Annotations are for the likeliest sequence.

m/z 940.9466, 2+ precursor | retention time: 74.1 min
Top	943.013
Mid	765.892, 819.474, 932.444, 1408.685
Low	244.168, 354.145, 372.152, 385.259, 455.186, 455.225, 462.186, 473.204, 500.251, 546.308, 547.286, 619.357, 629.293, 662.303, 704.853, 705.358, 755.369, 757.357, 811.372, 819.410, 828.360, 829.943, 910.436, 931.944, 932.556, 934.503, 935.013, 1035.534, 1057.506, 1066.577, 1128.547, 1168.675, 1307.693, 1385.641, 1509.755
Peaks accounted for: 244.168 -> y2 +PK; 546.308 -> y4 +C(+71.04)K; 1035.534 -> y8; 1408.685 -> y11 +PEF; 704.853 -> y11^2+; 1509.755 -> y12 +T; 755.369 -> y12^2+; 819.410 -> y13^2+ +Q; 372.152 -> b3 +ENQ; 473.204 -> b4 +T; 354.145 -> b3-H2O; 455.186 -> b4-H2O; 828.360 -> b7-H2O; 931.944 -> precursor-H2O^2+; 932.444 -> precursor-NH3^2+; 705.358 -> y11^2+ isotope
Candidate sequences:
1. ENQTPEFFQDVC(+71.04)KPK	probable, 90%
Theoretical neutral mass: 1879.8774 Da
Error: +0.6 ppm
Intensity explained: 32%
Specificity: one end was not made by the enzyme

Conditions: The sample analysed here came from Homo sapiens. Sample conditions: material: cerebral cortex; clinical group: chronic traumatic encephalopathy; extract: sarkosyl-insoluble fraction. For digestion, trypsin was used. Instrument of acquisition: timsTOF Pro.